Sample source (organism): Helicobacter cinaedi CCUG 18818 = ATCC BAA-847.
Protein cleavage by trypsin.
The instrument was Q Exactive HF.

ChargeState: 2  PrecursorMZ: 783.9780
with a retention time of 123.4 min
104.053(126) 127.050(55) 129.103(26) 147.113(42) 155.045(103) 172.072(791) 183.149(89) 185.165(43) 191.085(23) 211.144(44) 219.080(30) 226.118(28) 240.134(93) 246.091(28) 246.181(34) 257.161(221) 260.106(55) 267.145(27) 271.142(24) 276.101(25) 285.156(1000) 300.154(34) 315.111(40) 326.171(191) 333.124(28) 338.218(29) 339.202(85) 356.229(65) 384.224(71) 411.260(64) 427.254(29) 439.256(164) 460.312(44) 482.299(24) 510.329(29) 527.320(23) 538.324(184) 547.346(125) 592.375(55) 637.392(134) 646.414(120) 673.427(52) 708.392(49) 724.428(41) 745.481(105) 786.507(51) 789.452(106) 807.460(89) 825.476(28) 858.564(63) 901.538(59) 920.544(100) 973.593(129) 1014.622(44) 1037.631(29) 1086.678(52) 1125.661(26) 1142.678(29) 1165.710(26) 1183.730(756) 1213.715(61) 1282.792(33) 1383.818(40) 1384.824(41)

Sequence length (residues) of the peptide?
A total of 15 residues.

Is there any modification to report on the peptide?
No modification to report.

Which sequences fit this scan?
GNLVPLDIVVSTIVK
Match probability: 0.99

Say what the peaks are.
- 129.103: y1-H2O
- 147.113: y1
- 155.045: b2-NH3
- 172.072: b2
- 183.149: int. PL-CO
- 211.144: int. PL
- 246.181: y2
- 257.161: a3
- 267.145: b3-H2O
- 285.156: b3
- 326.171: int. PLD
- 356.229: a4
- 384.224: b4
- 427.254: int. DIVV
- 439.256: int. PLDI
- 460.312: y4
- 538.324: int. PLDIV
- 547.346: y5
- 592.375: y11++
- 637.392: int. PLDIVV
- 646.414: y6
- 745.481: y7
- 858.564: y8
- 973.593: y9
- 1086.678: y10
- 1165.710: y11-H2O
- 1183.730: y11
- 1282.792: y12

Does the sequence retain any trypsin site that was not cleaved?
Zero.